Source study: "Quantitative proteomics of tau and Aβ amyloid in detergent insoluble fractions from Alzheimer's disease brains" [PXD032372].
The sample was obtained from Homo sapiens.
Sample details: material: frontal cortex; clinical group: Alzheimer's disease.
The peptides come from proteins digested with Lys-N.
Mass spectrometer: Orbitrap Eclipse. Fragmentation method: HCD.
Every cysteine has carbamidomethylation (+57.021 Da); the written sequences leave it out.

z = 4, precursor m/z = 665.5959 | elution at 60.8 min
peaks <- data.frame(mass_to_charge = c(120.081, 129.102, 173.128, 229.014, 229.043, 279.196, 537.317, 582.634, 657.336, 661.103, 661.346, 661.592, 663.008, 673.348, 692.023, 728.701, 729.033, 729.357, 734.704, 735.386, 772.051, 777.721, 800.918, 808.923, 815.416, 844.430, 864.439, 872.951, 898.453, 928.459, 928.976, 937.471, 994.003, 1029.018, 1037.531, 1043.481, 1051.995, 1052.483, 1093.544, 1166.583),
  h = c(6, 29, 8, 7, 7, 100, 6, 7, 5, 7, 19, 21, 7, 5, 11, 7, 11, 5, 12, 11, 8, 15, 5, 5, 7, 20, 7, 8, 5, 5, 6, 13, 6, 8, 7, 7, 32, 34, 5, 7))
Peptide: KSIEQSIEQEEGLN[Deamidated]RSSADLRIR
Estimated confidence: 90%
Chemical formula: C109H187N35O42
Monoisotopic mass: 2658.3573 Da
Mass error: -1.0 ppm
Share of listed intensity explained: 69%
Backbone bonds with an ion: 11 of 22
Residues the ladder does not order: E10-N14, R15-D19, L20-R23
Marked peaks: y4++ (279.196), y9++ (537.317), precursor-H2O++++ (661.103), precursor-NH3++++ (661.346), precursor-NH3++++ isotope (661.592), y17+++ (663.008), b6 (673.348), y18+++ (692.023), y19+++ (734.704), y13-H2O++ (735.386), y20+++ (777.721), y14++ (808.923), y21+++ (815.416), y22+++ (844.430), y15-NH3++ (864.439), y15++ (872.951), b8-NH3 (898.453), y16-H2O++ (928.459), y16++ (937.471), y17++ (994.003), y18-NH3++ (1029.018), y18++ (1037.531), b19-NH3++ (1043.481), b19++ (1051.995)